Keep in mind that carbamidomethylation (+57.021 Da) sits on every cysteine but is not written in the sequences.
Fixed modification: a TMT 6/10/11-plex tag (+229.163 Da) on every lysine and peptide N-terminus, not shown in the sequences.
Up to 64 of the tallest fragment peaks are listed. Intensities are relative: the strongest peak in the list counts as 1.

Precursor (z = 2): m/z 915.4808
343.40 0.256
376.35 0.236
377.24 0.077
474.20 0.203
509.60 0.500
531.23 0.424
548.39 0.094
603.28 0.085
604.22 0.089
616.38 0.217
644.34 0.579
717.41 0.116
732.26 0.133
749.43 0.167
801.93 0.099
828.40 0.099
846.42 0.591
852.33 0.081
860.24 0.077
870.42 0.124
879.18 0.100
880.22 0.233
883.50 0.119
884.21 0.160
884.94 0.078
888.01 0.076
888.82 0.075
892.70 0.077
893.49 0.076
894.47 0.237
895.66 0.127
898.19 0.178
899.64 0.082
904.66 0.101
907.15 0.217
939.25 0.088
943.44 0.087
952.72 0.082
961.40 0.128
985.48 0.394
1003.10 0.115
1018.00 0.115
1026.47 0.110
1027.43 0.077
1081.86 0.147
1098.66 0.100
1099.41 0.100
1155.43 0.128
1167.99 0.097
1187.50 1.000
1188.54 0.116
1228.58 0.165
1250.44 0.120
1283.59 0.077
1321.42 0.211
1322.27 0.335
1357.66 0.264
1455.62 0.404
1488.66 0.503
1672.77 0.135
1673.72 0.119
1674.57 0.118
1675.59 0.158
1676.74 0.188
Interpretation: IMEEFFQQGDK
Probability: 0.75
Could also be: CNVENLPRSREAR, probability 0.05
Measured neutral mass: 1828.947 Da
Marked peaks for the leading candidate: b1 (343.40) | y1 (376.35) | y1 13C (377.24) | b2 or y2-NH3 (474.20) | y3 (548.39) | b3 (603.28) | b4 (732.26) | b6 (1026.47) | b6 13C (1027.43) | y7 (1098.66)

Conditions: The biological source of the sample is Mus musculus. Hippocampus lysis, trypsin digestion, TMT 10-plex labelling, pooling, C18 cleanup, sequential TiO2/Fe-NTA phosphoenrichment (flow-through for total proteome), high-pH reversed-phase fractionation; DDA on Orbitrap Eclipse with HCD MS2 or SPS MS3. Conditions of this sample: strain: C57BL/6J background; material: hippocampus; time: postnatal day 20; extract: total proteome (phospho-enrichment flow-through), high-pH reversed-phase fraction; tmt mix: 5 control and 5 Ndr1/2 double knockout hippocampi; fraction: high-pH fraction 4. Cleavage enzyme: trypsin. Fragmentation was carried out by CID, with Orbitrap Eclipse as the instrument. The fragment scans are low resolution (about ±0.5 m/z).